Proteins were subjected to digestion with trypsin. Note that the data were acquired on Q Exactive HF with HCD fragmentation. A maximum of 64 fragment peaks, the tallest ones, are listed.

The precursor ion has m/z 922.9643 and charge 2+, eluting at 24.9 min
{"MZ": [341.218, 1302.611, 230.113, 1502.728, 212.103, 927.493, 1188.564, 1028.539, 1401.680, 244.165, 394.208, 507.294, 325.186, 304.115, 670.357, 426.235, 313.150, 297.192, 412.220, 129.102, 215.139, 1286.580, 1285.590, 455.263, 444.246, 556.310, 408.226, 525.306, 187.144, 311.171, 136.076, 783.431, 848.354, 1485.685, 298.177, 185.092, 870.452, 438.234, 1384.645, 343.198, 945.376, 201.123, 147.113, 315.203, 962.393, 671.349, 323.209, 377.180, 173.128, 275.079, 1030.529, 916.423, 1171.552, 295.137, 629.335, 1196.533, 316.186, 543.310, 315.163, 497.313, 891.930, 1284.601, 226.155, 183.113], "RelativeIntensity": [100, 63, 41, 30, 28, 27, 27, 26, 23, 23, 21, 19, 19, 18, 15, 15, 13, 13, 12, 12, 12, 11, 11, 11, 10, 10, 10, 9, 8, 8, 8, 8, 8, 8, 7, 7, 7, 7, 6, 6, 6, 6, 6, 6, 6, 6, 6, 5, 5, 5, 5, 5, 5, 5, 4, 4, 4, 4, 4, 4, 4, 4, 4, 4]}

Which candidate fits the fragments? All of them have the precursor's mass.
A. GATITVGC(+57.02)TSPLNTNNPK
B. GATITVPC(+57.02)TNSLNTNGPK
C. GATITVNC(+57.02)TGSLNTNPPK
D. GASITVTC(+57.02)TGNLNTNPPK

C, which is GATITVNC(+57.02)TGSLNTNPPK. For the b and y ions, the match counts are 9 for A, 9 for B, 17 for C and 7 for D.

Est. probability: 0.99
Annotated peaks: 129.10 -> y1-H2O | 147.11 -> y1 | 173.13 -> internal-TV-CO | 183.11 -> internal-TV-H2O | 187.14 -> internal-TI-CO | 201.12 -> internal-TV | 212.10 -> b3-H2O | 215.14 -> internal-TI | 226.16 -> y2-H2O | 230.11 -> b3 | 244.17 -> y2 | 275.08 -> internal-NC(+57.02) | 298.18 -> internal-TIT-H2O | 313.15 -> internal-TNP | 315.20 -> a4 | 316.19 -> internal-TIT | 323.21 -> y3-H2O | 325.19 -> b4-H2O | 341.22 -> y3 | 343.20 -> b4 | 426.24 -> b5-H2O | 438.23 -> y4-NH3 | 444.25 -> b5 | 455.26 -> y4 | 525.31 -> b6-H2O | 543.31 -> b6 | 556.31 -> y5 | 670.36 -> y6 | 783.43 -> y7 | 927.49 -> y9 | 1028.54 -> y10 | 1171.55 -> y11-NH3 | 1188.56 -> y11 | 1284.60 -> y12-H2O | 1285.59 -> y12-NH3 | 1302.61 -> y12 | 1384.65 -> y13-NH3 | 1401.68 -> y13 | 1485.69 -> y14-NH3 | 1502.73 -> y14